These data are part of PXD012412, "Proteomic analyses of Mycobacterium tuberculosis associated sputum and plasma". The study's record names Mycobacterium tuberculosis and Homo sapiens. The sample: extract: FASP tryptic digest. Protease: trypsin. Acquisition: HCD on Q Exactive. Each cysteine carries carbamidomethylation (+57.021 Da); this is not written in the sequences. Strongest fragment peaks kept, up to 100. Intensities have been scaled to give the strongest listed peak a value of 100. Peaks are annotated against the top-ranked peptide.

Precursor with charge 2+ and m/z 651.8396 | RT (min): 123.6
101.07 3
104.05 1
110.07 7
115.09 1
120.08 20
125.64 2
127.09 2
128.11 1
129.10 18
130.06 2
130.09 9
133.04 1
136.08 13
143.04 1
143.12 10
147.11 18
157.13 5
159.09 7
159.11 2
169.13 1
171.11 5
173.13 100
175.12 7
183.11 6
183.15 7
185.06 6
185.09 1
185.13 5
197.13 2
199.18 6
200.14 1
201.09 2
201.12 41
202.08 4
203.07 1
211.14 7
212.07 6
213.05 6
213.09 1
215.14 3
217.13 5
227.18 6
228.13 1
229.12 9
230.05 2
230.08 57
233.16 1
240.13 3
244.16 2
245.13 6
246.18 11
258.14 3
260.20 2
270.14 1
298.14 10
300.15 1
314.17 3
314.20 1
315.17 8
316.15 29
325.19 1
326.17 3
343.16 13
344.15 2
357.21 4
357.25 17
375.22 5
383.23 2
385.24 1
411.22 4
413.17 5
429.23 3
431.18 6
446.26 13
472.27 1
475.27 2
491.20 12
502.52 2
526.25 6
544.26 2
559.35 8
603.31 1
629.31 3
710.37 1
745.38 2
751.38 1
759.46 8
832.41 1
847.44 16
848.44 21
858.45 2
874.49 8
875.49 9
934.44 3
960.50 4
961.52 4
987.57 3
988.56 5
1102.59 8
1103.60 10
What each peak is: y1 +K 147.11; y2 +L 260.20; y3 +P 357.25; y4 +D 472.27; y5 +M 603.31; y7 +PF 847.44; b2 +DN 230.08; b3 +I 343.16; y1-H2O 129.10; y1-NH3 130.09; b2-H2O 212.07; b2-NH3 213.05; a2 202.08; a3 315.17; int(DPL) 326.17; int(PFMD) 491.20; imm M 104.05; imm F 120.08
Proposed sequence: DNILPFMDPLK
Confidence in the match: 99%
Also possible: none
Precursor mass error: -3.3 ppm | Matched intensity: 29% | Bonds covered: 8 of 10 | From protein: Secretoglobin family 3A member 2 (SCGB3A2, Q96PL1) | Location: 40-50 | Protein's organism: Homo sapiens | Neutral mass: 1301.665 Da | Peptide ends: one end was not made by the enzyme | Order not shown by the fragments: D1-N2, P5-F6